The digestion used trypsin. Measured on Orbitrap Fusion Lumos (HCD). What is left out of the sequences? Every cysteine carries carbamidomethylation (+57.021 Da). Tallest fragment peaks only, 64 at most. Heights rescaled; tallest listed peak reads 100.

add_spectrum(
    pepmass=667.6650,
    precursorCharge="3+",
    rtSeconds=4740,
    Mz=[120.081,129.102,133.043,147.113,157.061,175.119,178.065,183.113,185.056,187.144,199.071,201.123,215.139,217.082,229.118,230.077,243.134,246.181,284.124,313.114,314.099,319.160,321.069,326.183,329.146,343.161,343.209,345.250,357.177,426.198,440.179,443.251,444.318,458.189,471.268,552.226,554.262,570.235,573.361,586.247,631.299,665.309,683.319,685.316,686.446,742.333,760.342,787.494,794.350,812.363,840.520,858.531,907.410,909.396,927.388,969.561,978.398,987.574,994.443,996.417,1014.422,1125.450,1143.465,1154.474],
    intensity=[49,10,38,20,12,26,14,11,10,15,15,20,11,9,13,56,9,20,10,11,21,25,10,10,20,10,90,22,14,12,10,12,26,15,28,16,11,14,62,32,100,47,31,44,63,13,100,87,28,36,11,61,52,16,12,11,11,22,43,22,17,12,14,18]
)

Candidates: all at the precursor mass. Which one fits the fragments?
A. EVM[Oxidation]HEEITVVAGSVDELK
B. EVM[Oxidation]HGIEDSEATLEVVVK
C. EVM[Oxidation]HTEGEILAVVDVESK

B, namely EVM[Oxidation]HGIEDSEATLEVVVK.

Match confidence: fairly confident
Also possible: EVMH[Oxidation]GIEDSEATLEVVVK [doubtful]
Ion assignments (top candidate): y1 +K (147.113), y2 +V (246.181), y3 +V (345.250), y4 +V (444.318), y5 +E (573.361), y6 +L (686.446), y7 +T (787.494), y8 +A (858.531), y9 +E (987.574), b2 +EV (229.118), b5 +M[Oxidation]HG (570.235), b6 +I (683.319), b7 +E (812.363), b8 +D (927.388), b9 +S (1014.422), b10 +E (1143.465), y1-H2O (129.102), y8-H2O (840.520), y9-H2O (969.561), b5-H2O (552.226), b6-H2O (665.309), b7-H2O (794.350), b9-H2O (996.417), b10-H2O (1125.450), a2 (201.123), internal-TL-CO (187.144), internal-SE-H2O (199.071), internal-TL (215.139), internal-SE (217.082), internal-IE (243.134), internal-TLEV (443.251)